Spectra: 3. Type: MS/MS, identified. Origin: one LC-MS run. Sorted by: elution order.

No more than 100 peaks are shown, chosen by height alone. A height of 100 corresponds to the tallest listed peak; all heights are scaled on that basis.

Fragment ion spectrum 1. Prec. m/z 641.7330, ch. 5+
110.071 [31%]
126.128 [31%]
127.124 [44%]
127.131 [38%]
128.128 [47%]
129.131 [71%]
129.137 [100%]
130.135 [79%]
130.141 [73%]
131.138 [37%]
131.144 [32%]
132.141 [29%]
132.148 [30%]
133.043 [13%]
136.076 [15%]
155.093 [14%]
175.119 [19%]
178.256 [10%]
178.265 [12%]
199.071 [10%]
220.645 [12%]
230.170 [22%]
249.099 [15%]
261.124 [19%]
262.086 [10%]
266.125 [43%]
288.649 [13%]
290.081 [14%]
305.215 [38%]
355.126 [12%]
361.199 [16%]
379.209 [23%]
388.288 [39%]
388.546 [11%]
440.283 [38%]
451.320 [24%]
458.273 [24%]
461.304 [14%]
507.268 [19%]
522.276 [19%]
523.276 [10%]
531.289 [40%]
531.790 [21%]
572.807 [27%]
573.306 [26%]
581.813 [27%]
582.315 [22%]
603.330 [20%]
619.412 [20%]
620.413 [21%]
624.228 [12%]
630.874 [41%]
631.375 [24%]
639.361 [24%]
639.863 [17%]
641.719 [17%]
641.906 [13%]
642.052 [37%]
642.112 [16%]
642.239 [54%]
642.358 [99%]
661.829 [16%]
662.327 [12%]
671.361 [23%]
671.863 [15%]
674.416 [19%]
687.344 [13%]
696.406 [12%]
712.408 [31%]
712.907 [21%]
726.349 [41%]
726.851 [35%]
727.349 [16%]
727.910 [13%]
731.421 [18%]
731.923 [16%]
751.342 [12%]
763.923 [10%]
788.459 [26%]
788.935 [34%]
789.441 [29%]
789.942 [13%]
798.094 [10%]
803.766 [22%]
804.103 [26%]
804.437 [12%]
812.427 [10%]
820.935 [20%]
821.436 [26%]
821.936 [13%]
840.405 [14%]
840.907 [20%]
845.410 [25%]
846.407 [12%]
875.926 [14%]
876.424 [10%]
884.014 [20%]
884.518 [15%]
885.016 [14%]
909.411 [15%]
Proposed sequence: [TMTpro]-HQIQSYTC[Carbamidomethyl]EIDALK[TMTpro]GTNDSLM[Oxidation]R
ID confidence: high
Formula: C123[13C]14H224N34[15N]4O45S2
Bond coverage: 12 of 21
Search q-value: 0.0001
Observed mass: 3203.629 Da
Annotation:
175.119 → y1
522.276 → y4
751.342 → y6
909.411 → y8
671.361 → y9^2
727.910 → y10^2
820.935 → y12^2
531.289 → b6^2
581.813 → b7^2
661.829 → b8^2
726.349 → b9^2
840.405 → b11^2
875.926 → b12^2
458.273 → y4-64
687.344 → y6-64
845.410 → y8-64
639.361 → y9-64^2
788.935 → y12-64^2
812.427 → y12-17^2
572.807 → b7-18^2
110.071 → immonium H
133.043 → immonium C(cam)
136.076 → immonium Y
305.215 → intact tag
126.128 → reporter
127.124 → reporter
127.131 → reporter
128.128 → reporter
129.131 → reporter
129.137 → reporter
130.135 → reporter
130.141 → reporter
131.138 → reporter
131.144 → reporter
132.141 → reporter
132.148 → reporter
523.276 → y4 iso1
531.790 → b6^2 iso1
573.306 → b7-18^2 iso1
582.315 → b7^2 iso1
639.863 → y9-64^2 iso1
662.327 → b8^2 iso1
671.863 → y9^2 iso1
726.851 → b9^2 iso1
727.349 → b9^2 iso2
789.441 → y12-64^2 iso1
789.942 → y12-64^2 iso2
821.436 → y12^2 iso1
821.936 → y12^2 iso2
840.907 → b11^2 iso1
846.407 → y8-64 iso1
876.424 → b12^2 iso1

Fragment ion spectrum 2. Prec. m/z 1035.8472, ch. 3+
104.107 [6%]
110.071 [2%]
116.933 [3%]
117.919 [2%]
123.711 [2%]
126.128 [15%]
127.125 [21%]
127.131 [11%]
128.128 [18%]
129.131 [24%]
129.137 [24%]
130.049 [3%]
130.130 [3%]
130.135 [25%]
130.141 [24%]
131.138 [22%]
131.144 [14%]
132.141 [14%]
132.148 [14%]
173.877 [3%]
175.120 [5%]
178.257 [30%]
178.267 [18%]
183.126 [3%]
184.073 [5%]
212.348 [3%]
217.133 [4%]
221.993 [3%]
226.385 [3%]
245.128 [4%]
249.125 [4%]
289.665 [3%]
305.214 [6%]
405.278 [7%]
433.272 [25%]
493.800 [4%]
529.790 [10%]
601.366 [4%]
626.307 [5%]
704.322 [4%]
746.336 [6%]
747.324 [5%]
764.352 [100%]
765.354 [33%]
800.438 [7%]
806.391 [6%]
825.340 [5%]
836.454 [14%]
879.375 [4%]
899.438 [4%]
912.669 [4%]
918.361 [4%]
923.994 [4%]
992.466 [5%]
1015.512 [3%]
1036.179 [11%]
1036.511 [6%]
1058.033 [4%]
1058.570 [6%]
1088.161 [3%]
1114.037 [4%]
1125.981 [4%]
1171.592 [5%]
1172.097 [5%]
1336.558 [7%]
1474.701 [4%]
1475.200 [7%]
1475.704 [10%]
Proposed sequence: [TMTpro]-QPAWRDPLSPFAVGGDDLDPFGC[Carbamidomethyl]QR
ID confidence: fairly high
Formula: C132[13C]7H206N36[15N]2O41S
Bond coverage: 9 of 24
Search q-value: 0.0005
Observed mass: 3104.520 Da
Annotation:
175.120 → y1
764.352 → y6
879.375 → y7
992.466 → y8
1336.558 → y12
433.272 → b1
601.366 → b3
1058.570 → b6
529.790 → b6^2
800.438 → b11^2
1171.592 → b19^2
747.324 → y6-17
405.278 → a1
217.133 → int(PF-28)
245.128 → int(PF)
626.307 → int(PAWRD)
305.214 → intact tag
126.128 → reporter
127.125 → reporter
127.131 → reporter
128.128 → reporter
129.131 → reporter
129.137 → reporter
130.130 → reporter
130.135 → reporter
130.141 → reporter
131.138 → reporter
131.144 → reporter
132.141 → reporter
132.148 → reporter
765.354 → y6 iso1
1172.097 → b19^2 iso1

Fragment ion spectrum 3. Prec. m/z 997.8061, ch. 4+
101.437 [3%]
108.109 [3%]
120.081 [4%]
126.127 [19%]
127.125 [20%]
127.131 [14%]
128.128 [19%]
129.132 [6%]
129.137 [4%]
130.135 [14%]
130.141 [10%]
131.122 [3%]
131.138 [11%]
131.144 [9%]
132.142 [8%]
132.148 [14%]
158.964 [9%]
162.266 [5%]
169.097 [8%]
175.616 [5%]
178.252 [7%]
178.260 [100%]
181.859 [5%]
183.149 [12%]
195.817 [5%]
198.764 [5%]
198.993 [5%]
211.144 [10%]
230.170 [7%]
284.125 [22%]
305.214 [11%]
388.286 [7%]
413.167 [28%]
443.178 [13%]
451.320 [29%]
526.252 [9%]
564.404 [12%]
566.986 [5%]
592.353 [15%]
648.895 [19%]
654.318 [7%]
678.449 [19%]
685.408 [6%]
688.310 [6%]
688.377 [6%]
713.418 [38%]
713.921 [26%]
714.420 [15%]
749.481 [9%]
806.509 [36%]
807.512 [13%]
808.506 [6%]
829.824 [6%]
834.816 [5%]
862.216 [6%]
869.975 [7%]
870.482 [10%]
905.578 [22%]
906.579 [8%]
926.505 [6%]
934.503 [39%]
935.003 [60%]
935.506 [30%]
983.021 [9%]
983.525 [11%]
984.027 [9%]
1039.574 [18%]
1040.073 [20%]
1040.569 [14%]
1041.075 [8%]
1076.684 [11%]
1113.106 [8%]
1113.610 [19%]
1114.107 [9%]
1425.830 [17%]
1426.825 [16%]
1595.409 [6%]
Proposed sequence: [TMTpro]-K[TMTpro]MDVTIEPSEEPLFPADELYGIVGANLK[TMTpro]
ID confidence: high
Formula: C163[13C]21H294N34[15N]6O54S
Bond coverage: 14 of 27
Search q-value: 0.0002
Observed mass: 3987.195 Da
Annotation:
451.320 → y1
564.404 → y2
678.449 → y3
749.481 → y4
806.509 → y5
905.578 → y6
592.353 → b5^2
648.895 → b6^2
1425.830 → b7
713.418 → b7^2
869.975 → b10^2
934.503 → b11^2
983.021 → b12^2
1039.574 → b13^2
1113.106 → b14^2
169.097 → int(PA)
183.149 → int(PL-28)
211.144 → int(PL)
284.125 → int(PAD)
413.167 → int(PADE)
443.178 → int(EPSE)
526.252 → int(PADEL)
120.081 → immonium F
305.214 → intact tag
126.127 → reporter
127.125 → reporter
127.131 → reporter
128.128 → reporter
129.132 → reporter
129.137 → reporter
130.135 → reporter
130.141 → reporter
131.138 → reporter
131.144 → reporter
132.142 → reporter
132.148 → reporter
713.921 → b7^2 iso1
714.420 → b7^2 iso2
807.512 → y5 iso1
870.482 → b10^2 iso1
906.579 → y6 iso1
935.003 → b11^2 iso1
935.506 → b11^2 iso2
983.525 → b12^2 iso1
984.027 → b12^2 iso2
1040.073 → b13^2 iso1
1040.569 → b13^2 iso2
1041.075 → b13^2 iso3
1113.610 → b14^2 iso1
1114.107 → b14^2 iso2
1426.825 → b7 iso1

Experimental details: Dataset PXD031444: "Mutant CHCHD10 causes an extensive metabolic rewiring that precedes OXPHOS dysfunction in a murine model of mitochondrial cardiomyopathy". The analysed material came from Mus musculus. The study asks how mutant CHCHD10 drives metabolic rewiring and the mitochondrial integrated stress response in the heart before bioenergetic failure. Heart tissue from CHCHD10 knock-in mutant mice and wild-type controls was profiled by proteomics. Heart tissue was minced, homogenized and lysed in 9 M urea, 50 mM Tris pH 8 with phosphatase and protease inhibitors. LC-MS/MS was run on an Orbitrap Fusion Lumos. Experimental condition: material: heart. For digestion, trypsin was used. Instrument used: Orbitrap Fusion Lumos. Fragmentation used: HCD.